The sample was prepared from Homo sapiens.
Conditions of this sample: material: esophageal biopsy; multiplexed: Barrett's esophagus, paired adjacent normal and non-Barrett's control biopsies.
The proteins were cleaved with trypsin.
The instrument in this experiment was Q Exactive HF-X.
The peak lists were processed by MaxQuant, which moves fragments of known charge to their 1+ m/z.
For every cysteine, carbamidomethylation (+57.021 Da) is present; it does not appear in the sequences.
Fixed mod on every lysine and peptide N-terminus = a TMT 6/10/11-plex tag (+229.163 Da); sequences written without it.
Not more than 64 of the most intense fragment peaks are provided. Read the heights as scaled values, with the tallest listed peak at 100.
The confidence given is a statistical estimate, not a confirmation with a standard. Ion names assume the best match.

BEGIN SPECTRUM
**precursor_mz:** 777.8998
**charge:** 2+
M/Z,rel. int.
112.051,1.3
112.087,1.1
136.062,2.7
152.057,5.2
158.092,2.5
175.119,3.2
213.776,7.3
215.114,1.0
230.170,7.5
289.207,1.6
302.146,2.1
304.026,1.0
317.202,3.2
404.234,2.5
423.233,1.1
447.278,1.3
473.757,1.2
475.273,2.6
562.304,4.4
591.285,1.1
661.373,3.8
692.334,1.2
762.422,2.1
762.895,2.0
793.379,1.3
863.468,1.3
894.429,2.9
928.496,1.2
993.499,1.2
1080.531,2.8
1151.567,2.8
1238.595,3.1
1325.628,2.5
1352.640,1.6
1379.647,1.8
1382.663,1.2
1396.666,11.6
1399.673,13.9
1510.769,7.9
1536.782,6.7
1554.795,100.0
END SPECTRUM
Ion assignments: 175.119 [y1], 591.285 [y6], 692.334 [y7], 793.379 [y8], 894.429 [y9], 993.499 [y10], 1080.531 [y11], 1151.567 [y12], 1238.595 [y13], 317.202 [b1], 404.234 [b2], 475.273 [b3], 562.304 [b4], 661.373 [b5], 762.422 [b6], 863.468 [b7], 158.092 [y1-17], 215.114 [y2-17], 302.146 [y3-17], 289.207 [a1], 447.278 [a3], 1554.795 [p], 112.087 [R-17 immonium], 230.170 [tag ion]
Ranking: {"SSASVTTTSNASGR": 0.99}
Calculated mass: 1553.7848 Da | Cleavages seen: 9 of 13 | Protein: Keratin, type I cytoskeletal 13 (KRT13, P13646) | Precursor neutral mass: 1553.785 Da | Termini: one end was not made by the enzyme | Residues the ladder does not order: S9-G13